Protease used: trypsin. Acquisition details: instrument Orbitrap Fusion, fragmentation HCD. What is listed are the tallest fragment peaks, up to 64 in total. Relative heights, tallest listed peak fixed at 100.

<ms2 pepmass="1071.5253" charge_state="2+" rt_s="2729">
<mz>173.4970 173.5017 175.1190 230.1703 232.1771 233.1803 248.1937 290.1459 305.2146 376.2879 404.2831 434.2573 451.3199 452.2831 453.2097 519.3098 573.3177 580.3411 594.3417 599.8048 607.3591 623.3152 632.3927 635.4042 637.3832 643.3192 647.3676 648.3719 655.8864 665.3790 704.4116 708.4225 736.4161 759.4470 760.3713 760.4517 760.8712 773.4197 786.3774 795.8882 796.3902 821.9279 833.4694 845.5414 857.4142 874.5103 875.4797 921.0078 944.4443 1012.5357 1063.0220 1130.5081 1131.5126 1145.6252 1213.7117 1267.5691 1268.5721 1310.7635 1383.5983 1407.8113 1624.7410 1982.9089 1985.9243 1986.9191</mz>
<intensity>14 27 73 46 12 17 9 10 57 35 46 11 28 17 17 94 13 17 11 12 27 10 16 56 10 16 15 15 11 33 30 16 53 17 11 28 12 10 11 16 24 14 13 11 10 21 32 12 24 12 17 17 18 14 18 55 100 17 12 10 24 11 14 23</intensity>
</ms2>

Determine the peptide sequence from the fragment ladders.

The precursor has m/z 1071.5253 and charge 2+, which gives a neutral mass of 2141.036 Da.

Beginning at water plus a proton (19.018), read the y ions from the C-terminus:
y1 175.1190: +156.1012 = R
y2 290.1459: +115.0269 = D
y3 453.2097: +163.0638 = Y
y5 623.3152: +170.1055 = a gap that may be A + V, or G + L/I (this step gives no order)
y6 786.3774: +163.0622 = Y
y7 857.4142: +71.0368 = A
y8 944.4443: +87.0301 = S
y 1130.5081: +186.0638 = a gap that may be W, or A + D, or E + G (this step gives no order)
y 1267.5691: +137.0610 = H
MH+ - last y ion: 874.47 = an unread stretch

The b ions, taken from the N-terminus, build up from a proton (1.007):
b1 404.2831: +403.2758 = V with the terminal +304.21
b2 519.3098: +115.0267 = D
b3 632.3927: +113.0829 = L/I
b4 760.4517: +128.0590 = Q
b5 875.4797: +115.0280 = D
b6 1012.5357: +137.0560 = H

That gives [TMTpro]-VDLQDH(186.0638 Da)SAY(170.1055 Da)YDR; these steps do not settle the rest. Read L as L or I.

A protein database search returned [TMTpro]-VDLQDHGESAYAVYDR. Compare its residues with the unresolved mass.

GE weighs 186.064, for the gap of 186.0638.
AV weighs 170.106, for the gap of 170.1055.
Total: 2141.035 Da calculated, 2141.036 Da from the precursor.

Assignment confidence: confident, 99%
Explained peaks: 175.1190 -> y1, 290.1459 -> y2, 305.2146 -> whole tag, 376.2879 -> a1, 404.2831 -> b1, 453.2097 -> y3, 519.3098 -> b2, 599.8048 -> b8++, 623.3152 -> y5, 632.3927 -> b3, 643.3192 -> b9++, 760.3713 -> b11++, 760.4517 -> b4, 760.8712 -> b11++ isotope, 786.3774 -> y6, 795.8882 -> b12++, 796.3902 -> b12++ isotope, 857.4142 -> y7, 875.4797 -> b5, 944.4443 -> y8, 1012.5357 -> b6, 1130.5081 -> y10, 1131.5126 -> y10 isotope, 1267.5691 -> y11